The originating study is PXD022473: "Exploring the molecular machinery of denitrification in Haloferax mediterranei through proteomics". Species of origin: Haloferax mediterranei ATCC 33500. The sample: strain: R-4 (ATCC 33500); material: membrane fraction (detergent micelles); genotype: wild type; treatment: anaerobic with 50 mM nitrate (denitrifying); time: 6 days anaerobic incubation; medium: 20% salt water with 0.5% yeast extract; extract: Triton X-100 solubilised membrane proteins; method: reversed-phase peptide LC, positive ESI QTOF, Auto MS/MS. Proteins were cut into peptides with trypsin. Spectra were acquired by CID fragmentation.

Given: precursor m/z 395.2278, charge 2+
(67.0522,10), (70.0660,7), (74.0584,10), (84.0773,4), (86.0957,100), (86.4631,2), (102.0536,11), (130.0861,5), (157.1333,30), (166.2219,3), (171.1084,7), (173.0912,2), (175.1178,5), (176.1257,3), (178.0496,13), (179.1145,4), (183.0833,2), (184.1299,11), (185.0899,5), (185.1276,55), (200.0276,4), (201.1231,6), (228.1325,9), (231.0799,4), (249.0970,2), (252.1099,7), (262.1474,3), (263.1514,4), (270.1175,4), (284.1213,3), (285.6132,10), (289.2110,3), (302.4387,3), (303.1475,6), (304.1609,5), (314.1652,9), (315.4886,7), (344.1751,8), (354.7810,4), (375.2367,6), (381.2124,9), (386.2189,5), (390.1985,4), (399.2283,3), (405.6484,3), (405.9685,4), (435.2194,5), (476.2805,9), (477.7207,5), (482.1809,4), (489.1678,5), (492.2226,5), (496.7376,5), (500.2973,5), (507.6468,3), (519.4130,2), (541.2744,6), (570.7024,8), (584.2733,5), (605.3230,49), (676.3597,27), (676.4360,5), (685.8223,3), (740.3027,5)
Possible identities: {"LAETLSR": "secure, 99%"}
Formula: C33H60N10O12
Theoretical neutral mass: 788.4392 Da
Bond coverage: 6 of 6
Taxon: Haloferax mediterranei
Neutral mass: 788.441 Da
Explained peaks:
* 175.1178 = y1 +R
* 262.1474 = y2 +S
* 375.2367 = y3 +L
* 476.2805 = y4 +T
* 605.3230 = y5 +E
* 676.3597 = y6 +A
* 185.1276 = b2 +LA
* 157.1333 = a2
* 386.2189 = precursor-H2O 2+
* 201.1231 = LS internal
* 74.0584 = immonium T
* 86.0957 = immonium L/I
* 102.0536 = immonium E